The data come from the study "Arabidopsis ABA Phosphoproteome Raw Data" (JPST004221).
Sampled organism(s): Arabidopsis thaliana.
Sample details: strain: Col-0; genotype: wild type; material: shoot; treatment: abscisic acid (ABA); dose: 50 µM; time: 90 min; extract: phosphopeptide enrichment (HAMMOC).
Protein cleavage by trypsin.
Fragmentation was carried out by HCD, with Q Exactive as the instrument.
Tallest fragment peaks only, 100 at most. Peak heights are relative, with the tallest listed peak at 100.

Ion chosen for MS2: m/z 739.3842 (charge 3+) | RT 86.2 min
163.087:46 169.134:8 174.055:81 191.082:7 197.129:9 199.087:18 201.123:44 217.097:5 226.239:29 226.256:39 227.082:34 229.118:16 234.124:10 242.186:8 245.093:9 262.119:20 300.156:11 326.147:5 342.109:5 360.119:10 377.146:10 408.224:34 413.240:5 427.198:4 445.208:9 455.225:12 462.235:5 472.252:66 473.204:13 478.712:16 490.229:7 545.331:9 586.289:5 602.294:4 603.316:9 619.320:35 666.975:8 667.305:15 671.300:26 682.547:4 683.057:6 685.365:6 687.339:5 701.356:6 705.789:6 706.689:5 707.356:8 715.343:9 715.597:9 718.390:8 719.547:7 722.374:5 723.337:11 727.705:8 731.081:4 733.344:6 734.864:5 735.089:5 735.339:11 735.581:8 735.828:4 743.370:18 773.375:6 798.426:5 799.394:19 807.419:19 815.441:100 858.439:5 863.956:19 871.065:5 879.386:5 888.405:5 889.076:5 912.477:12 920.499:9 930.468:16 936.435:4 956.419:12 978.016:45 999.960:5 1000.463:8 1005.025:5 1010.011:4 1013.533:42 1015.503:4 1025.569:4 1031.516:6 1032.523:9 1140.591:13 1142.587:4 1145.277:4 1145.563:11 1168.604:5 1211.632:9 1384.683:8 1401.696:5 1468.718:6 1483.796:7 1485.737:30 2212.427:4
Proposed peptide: W[Trp->Kynurenin]ADIIKPGSVNTDPVFPNNK [strong, 90%]
Calculated monoisotopic mass: 2215.1273 Da
Precursor mass error: +1.5 ppm
Backbone bonds with an ion: 13 of 19
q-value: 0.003
Precursor neutral mass: 2215.131 Da
Order taken from the database: P7-V10, P17-K20
Fragment annotation: a1 163.087, internal-PV-28 169.134, internal-PV 197.129, internal-DI-28 201.123, internal-DI 229.118, a2 234.124, internal-IK 242.186, b2 262.119, internal-ADI 300.156, internal-PNN 326.147, b3 377.146, y7^2 408.224, internal-ADII 413.240, y4-17 455.225, a4 462.235, y4 472.252, b4 490.229, y5-17 602.294, b5 603.316, y5 619.320, b13^2 701.356, y6 718.390, y14-17^2 734.864, y14^2 743.370, y15^2 807.419, y7 815.441, y16^2 863.956, b17-18^2 912.477, y17^2 920.499, y8 930.468, y18^2 978.016, y19-17^2 1005.025, y19^2 1013.533, y9 1031.516, y10 1145.563, b11-17 1168.604, b13-17 1384.683, b13 1401.696, y14-17 1468.718, y14 1485.737